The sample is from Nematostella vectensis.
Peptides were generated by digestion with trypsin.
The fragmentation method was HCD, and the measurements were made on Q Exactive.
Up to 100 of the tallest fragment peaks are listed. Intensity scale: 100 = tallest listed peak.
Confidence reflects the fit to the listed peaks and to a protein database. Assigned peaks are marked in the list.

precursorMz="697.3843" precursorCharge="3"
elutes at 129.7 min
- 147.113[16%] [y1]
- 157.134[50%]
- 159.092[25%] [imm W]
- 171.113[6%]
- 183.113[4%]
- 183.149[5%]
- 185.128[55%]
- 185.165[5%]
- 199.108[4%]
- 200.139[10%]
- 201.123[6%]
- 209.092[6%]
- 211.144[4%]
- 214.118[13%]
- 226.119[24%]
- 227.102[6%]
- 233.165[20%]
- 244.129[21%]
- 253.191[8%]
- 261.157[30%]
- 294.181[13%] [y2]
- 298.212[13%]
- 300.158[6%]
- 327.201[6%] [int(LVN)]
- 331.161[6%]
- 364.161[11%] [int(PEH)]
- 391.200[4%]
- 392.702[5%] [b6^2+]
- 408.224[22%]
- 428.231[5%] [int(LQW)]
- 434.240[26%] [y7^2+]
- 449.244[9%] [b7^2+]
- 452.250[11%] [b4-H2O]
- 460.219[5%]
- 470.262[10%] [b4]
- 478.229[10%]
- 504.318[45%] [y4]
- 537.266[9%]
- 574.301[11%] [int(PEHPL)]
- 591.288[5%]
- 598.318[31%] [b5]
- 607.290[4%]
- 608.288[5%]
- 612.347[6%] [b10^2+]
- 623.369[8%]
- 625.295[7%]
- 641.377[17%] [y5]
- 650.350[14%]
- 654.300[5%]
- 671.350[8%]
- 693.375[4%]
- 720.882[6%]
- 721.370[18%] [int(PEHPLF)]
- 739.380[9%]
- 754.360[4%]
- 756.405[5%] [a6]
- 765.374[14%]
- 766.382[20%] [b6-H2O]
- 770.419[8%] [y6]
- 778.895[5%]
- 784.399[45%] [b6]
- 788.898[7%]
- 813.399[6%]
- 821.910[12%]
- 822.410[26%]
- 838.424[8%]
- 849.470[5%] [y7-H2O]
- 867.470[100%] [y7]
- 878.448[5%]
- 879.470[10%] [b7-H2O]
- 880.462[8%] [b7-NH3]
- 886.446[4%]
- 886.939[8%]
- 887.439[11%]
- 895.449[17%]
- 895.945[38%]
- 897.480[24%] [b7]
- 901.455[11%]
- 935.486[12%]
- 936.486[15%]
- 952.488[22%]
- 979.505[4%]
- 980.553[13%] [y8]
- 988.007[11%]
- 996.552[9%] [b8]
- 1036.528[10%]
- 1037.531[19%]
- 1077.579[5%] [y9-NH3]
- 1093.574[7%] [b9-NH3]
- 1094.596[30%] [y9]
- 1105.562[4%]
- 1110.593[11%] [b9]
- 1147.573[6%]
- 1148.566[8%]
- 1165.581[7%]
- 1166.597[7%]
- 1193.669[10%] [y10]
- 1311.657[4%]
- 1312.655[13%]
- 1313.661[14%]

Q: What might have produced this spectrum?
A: [+42.0106]-ADKLQWLVNLPEHPLFK (very high)

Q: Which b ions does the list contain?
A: b4, b5, b6, b7, b8, b9 and b10.

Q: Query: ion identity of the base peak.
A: The annotation at m/z 867.470 is y7, which stands for the last 7 residues (PEHPLFK), charge 1+.

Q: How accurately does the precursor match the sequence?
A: We calculate m/z 697.3860, so the error is -2.4 ppm.

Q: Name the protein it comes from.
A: Nuclear pore complex protein Nup88 (NEMVEDRAFT_v1g110975, A7SAH3), residues 2 to 18.